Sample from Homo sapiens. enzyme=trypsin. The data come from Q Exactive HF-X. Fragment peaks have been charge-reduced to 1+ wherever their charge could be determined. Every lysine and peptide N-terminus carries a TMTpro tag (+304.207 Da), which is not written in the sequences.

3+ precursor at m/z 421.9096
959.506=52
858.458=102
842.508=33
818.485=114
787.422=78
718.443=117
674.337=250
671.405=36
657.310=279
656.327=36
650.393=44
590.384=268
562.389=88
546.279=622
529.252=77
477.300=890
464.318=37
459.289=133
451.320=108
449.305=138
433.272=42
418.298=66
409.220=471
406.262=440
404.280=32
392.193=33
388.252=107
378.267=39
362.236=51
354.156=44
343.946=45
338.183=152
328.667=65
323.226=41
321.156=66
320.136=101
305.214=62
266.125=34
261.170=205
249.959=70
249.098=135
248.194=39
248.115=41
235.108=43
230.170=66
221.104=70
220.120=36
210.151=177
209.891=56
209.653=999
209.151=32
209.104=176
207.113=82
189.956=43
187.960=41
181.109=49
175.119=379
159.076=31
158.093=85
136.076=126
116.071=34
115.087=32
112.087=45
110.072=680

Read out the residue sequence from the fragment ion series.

Precursor m/z 421.9096, charge 3+, neutral mass 1262.707 Da.

The y series is read from the C-terminus and starts from water plus a proton (19.018):
y1 175.119: +156.101 = R
y2 338.183: +163.064 = Y
y3 409.220: +71.037 = A
y4 546.279: +137.059 = H
y5 674.337: +128.058 = Q
y6 787.422: +113.085 = L/I
y7 858.458: +71.036 = A
From: last y ion; to: whole peptide (MH+); difference: 405.26 = T with the terminal +304.21

Start at 1.007 (a proton) and follow the b series from the N-terminus:
b1 406.262: +405.255 = T with the terminal +304.21
b2 477.300: +71.038 = A
b3 590.384: +113.084 = L/I
b4 718.443: +128.059 = Q

The matched sequence, TAIQHAYR, has a theoretical mass of 1262.706 Da. The ladders do not distinguish L from I.

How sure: 0.99
Explained peaks: {"110.072": "Imm-H", "112.087": "Imm-R-NH3", "136.076": "Imm-Y", "158.093": "y1-NH3+", "175.119": "y1+", "181.109": "internal HA-CO", "207.113": "internal AY-CO", "209.104": "internal HA", "235.108": "internal AY", "266.125": "internal QH", "305.214": "whole tag", "321.156": "y2-NH3+", "338.183": "y2+", "378.267": "a1+", "392.193": "y3-NH3+", "406.262": "b1+", "409.220": "y3+", "449.305": "a2+", "459.289": "b2-H2O+", "477.300": "b2+", "529.252": "y4-NH3+", "546.279": "y4+", "562.389": "a3+", "590.384": "b3+", "657.310": "y5-NH3+", "674.337": "y5+", "718.443": "b4+", "787.422": "y6+", "858.458": "y7+"}